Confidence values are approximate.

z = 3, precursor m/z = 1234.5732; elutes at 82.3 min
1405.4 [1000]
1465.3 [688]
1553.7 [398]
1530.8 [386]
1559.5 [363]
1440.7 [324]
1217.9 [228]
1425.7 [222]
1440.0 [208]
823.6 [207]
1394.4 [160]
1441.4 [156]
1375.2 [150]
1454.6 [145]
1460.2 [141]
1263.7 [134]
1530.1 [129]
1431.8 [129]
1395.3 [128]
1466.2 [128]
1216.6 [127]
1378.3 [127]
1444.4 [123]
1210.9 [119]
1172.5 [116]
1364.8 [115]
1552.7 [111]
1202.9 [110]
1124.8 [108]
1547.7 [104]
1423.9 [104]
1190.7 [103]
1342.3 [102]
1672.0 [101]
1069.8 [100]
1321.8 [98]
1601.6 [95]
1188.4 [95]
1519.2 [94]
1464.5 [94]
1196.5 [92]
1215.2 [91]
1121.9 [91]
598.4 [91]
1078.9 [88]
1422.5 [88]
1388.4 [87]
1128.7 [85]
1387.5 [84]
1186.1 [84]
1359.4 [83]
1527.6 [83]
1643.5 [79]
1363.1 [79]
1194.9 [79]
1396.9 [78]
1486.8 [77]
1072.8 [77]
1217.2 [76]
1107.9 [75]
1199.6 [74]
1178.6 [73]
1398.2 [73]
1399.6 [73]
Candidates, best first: unknown
Measured neutral mass: 3700.698 Da

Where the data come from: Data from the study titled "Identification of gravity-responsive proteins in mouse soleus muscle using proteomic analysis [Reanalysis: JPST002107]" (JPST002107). The material is from Mus musculus. Experimental condition: strain: C57BL/6J; material: soleus muscle; treatment: hypergravity. Digest: trypsin. The instrument was LTQ Orbitrap Elite. Fragments were measured at unit resolution, so match them within 0.5 m/z.